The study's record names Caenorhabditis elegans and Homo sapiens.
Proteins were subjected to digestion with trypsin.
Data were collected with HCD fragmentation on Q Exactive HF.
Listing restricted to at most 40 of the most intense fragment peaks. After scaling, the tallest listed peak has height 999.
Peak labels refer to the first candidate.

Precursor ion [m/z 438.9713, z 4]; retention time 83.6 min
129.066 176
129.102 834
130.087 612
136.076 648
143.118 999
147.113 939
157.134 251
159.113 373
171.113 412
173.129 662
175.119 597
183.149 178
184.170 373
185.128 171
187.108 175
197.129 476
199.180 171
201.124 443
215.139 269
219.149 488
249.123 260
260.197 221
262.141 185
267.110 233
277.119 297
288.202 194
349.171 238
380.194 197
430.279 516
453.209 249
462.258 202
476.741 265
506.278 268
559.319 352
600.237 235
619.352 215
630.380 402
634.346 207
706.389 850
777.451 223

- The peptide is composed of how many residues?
  It has 15 residues.

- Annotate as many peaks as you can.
  y1 at 147.113, y2 at 262.141, y3 at 349.171, y4 at 462.258, b2 at 187.108, b4 at 453.209, b5 at 600.237, y1-H2O at 129.102, y1-NH3 at 130.087, y8-NH3 2+ at 476.741, a2 at 159.113, int. LEH at 380.194

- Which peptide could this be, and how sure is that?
  SVHEM[Oxidation]LAQLEHISDK, 99%

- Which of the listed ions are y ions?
  y1, y2, y3 and y4.

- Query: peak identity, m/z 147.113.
  m/z 147.113 is identified as y1, representing the last residue (K), charge 1+.

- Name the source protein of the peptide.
  CYtochrome P450 family (cyp-14a5, Q27531, Caenorhabditis elegans), residues 146 to 160.